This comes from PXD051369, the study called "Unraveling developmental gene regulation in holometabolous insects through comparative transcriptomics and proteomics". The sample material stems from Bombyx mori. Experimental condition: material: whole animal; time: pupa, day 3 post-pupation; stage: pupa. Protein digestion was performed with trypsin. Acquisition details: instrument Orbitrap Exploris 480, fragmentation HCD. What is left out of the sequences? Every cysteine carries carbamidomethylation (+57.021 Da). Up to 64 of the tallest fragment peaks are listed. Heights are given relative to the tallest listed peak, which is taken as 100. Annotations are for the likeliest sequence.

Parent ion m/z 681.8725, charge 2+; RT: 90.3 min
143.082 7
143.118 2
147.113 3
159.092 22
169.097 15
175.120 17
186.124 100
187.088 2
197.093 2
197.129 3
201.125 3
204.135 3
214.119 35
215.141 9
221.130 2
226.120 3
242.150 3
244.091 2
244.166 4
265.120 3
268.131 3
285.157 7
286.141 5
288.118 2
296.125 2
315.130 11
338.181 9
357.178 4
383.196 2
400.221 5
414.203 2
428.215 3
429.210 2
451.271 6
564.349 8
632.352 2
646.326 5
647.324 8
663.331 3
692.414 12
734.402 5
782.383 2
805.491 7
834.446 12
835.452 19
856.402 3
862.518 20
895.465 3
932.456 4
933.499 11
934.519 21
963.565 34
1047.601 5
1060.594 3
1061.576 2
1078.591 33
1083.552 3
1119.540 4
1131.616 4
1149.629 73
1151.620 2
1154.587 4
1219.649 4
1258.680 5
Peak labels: {"a2": 186.124, "y10": 1149.629, "b2": 214.119, "y8": 963.565, "y9": 1078.591, "y7": 862.518, "y1": 175.120, "y5": 692.414, "y2": 338.181, "y4": 564.349, "y6": 805.491, "b3": 285.157, "y3": 451.271, "int. VAD": 286.141, "int. TGLQ": 400.221, "y10-H2O": 1131.616, "int. LQ": 242.150, "b3-NH3": 268.131, "int. ADT": 288.118, "b2-NH3": 197.093}
Possible sequences:
1) NVADTGLQILYR, 99%
Mods: none | Formula: C60H99N17O19 | Monoisotopic mass: 1361.7303 Da | Share of listed intensity explained: 62% | Bonds covered: 10 of 11 | Protein's organism: Bombyx mori | Precursor neutral mass: 1361.730 Da | Order taken from the database: N1-V2
Likely interfering peptide: AAGDIVTTASWLR, 2+, precursor 680.87. Ions: b2 143.082, b4 315.130, b5 428.215, y5 632.352, y7 834.446